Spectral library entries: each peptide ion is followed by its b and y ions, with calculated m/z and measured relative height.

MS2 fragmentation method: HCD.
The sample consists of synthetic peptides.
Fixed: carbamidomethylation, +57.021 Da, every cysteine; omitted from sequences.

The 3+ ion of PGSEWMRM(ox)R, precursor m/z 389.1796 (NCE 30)
[534.739, 1000](y8++) [175.119, 209](y1) [506.229, 158](y7++) [155.081, 130](b2) [398.191, 65](y5++) [371.156, 57](b4) [242.114, 38](b3) [462.713, 34](y6++)
[557.235, 17](b5) [322.154, 17](y2) [688.276, 12](b6)

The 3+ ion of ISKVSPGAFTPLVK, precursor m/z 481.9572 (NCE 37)
[456.318, 1000](y4) [246.181, 428](y2) [557.366, 264](y5) [929.545, 198](y9) [147.113, 194](y1) [704.434, 179](y6) [832.493, 138](y8) [740.430, 127](b8)
[1016.578, 126](y10) [669.393, 115](b7) [359.265, 112](y3) [228.663, 88](y4++) [515.319, 85](b5) [775.471, 80](y7) [465.276, 77](y9++) [201.123, 65](b2)
[428.287, 61](b4) [1115.646, 44](y11) [329.218, 42](b3) [279.186, 14](y5++) [887.499, 13](b9) [1085.599, 12](b11) [370.719, 10](b8++) [622.374, 10](y12++)

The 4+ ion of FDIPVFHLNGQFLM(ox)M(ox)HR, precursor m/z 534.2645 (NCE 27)
[586.957, 1000](y14+++) [263.103, 302](b2) [624.652, 179](y15+++) [879.932, 107](y14++) [781.871, 98](y12++) [606.249, 76](y4) [634.825, 69](b11++) [521.583, 63](y12+++)
[708.337, 57](y11++) [175.119, 56](y1) [376.187, 49](b3) [583.266, 43](y9++) [554.606, 42](y13+++) [662.994, 39](y16+++) [719.333, 38](y5) [639.808, 37](y10++)
[433.704, 37](y6++) [312.178, 36](y2) [831.406, 19](y13++) [866.401, 19](y6) [360.170, 14](y5++) [526.244, 11](y8++)

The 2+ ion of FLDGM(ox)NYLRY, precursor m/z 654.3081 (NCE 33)
[1047.456, 1000](y8) [932.429, 401](y7) [728.373, 353](y5) [261.160, 338](b2) [338.182, 331](y2) [451.266, 290](y3) [614.330, 206](y4) [376.187, 127](b3)
[1160.541, 103](y9) [875.408, 77](y6) [580.774, 40](y9++) [182.081, 36](y1) [438.208, 19](y6++) [466.718, 17](y7++) [433.208, 15](b4) [563.771, 9](b9++)
[857.350, 9](b7) [524.232, 7](y8++)

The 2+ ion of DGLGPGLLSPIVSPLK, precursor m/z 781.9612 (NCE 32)
[840.519, 1000](y8) [953.603, 936](y9) [753.487, 716](y7) [444.282, 460](y4) [610.884, 405](y12++) [1220.761, 390](y12) [357.250, 388](y3) [1123.708, 244](y11)
[1277.783, 234](y13) [1066.687, 176](y10) [286.140, 148](b3) [543.350, 133](y5) [343.161, 101](b4) [610.320, 97](b7) [639.395, 96](y13++) [147.113, 74](y1)
[440.214, 67](b5) [497.235, 49](b6) [173.056, 35](b2) [723.404, 32](b8) [260.197, 31](y2) [656.434, 22](y6) [810.436, 19](b9) [695.937, 8](y14++)
[1119.641, 7](b12) [420.763, 7](y8++)

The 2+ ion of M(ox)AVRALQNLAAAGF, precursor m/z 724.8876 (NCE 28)
[507.282, 1000](b9++) [542.800, 944](b10++) [450.740, 878](b8++) [578.319, 308](b11++) [223.108, 227](y2) [166.086, 151](y1) [1084.593, 136](b10) [294.145, 130](y3)
[1155.630, 110](b11) [900.472, 101](b8) [365.182, 99](y4) [1013.556, 79](b9) [786.429, 78](b7) [658.370, 49](b6) [393.718, 47](b7++) [436.219, 45](y5)
[613.837, 32](b12++) [642.348, 21](b13++) [318.148, 19](b3) [1226.667, 18](b12) [545.286, 18](b5) [219.080, 17](b2) [549.303, 14](y6) [474.249, 12](b4)
[1283.689, 6](b13) [663.346, 5](y7) [1131.627, 5](y11) [791.405, 5](y8) [1230.695, 2](y12)

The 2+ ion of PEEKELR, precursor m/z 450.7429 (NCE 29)
[674.383, 1000](y5) [803.426, 562](y6) [227.103, 352](b2) [175.119, 341](y1) [288.203, 235](y2) [545.341, 221](y4) [417.246, 89](y3) [613.283, 78](b5)
[356.145, 68](b3)